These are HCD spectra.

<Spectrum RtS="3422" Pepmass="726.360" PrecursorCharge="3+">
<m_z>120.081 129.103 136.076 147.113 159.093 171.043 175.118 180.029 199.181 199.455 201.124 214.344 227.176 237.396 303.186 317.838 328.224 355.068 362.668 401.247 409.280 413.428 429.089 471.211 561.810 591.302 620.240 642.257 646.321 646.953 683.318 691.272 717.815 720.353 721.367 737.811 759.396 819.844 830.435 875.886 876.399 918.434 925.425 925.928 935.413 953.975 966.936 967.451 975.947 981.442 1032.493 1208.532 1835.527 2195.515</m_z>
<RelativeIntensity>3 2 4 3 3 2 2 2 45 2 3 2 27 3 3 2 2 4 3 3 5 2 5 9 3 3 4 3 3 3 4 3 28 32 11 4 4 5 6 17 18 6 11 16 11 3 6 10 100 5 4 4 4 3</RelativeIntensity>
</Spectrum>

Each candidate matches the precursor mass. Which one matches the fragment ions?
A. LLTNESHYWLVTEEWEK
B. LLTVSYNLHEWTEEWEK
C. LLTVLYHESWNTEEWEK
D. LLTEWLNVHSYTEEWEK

Option C.

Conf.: confident
Annotation: y15(2+) = 975.947, a2 = 199.181, precursor-H2O(3+) = 720.353, b2 = 227.176, y13(2+) = 875.886, y14(2+) iso1 = 925.928, y14(2+) = 925.425, y7 = 935.413, y15-H2O(2+) = 966.936, b4-H2O = 409.280, y16(2+) = 1032.493, y9 = 1208.532, y11(2+) = 737.811, imm. Y = 136.076, y1 = 147.113, internal TV = 201.124, imm. W = 159.093, y1-H2O = 129.103, b3 = 328.224